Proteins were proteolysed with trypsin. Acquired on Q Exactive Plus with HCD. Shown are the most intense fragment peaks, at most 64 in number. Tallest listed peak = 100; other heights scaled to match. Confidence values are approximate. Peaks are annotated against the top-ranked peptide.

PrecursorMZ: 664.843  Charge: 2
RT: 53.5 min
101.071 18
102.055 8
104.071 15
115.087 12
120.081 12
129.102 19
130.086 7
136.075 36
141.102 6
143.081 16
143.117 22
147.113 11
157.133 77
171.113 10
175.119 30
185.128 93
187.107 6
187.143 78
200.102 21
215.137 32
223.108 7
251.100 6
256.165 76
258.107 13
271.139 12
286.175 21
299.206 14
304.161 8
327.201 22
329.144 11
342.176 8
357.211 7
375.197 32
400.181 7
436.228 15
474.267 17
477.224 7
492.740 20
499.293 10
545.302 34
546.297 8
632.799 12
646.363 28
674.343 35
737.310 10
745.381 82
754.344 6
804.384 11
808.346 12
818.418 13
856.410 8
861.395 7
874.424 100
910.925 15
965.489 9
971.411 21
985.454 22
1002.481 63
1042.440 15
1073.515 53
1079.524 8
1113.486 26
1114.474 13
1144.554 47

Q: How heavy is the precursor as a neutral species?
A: The m/z less the proton mass (1.00728), all multiplied by 2, is 1327.671 Da.

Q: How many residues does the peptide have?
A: Its length is 13 residues.

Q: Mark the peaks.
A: Imm-Q (101.071); Imm-E (102.055); AA-CO internal (115.087); AA internal (143.081); AV-CO internal (143.117); a2 (157.133); AV internal (171.113); y1 (175.119); b2 (185.128); AQ internal (200.102); b3 (256.165); QE internal (258.107); AAQ internal (271.139); a4 (299.206); y2 (304.161); b4 (327.201); AQE internal (329.144); y3 (375.197); AAQE internal (400.181); y4 (474.267); y9-H2O²⁺ (492.740); y5 (545.302); y6 (674.343); y7 (745.381); y8-H2O (856.410); y8 (874.424); y9-NH3 (985.454); y9 (1002.481); y10 (1073.515); y11 (1144.554)

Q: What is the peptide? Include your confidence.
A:
1. ALAAQEAEAVAER - 99%

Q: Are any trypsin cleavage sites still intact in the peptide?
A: Missed sites: 0.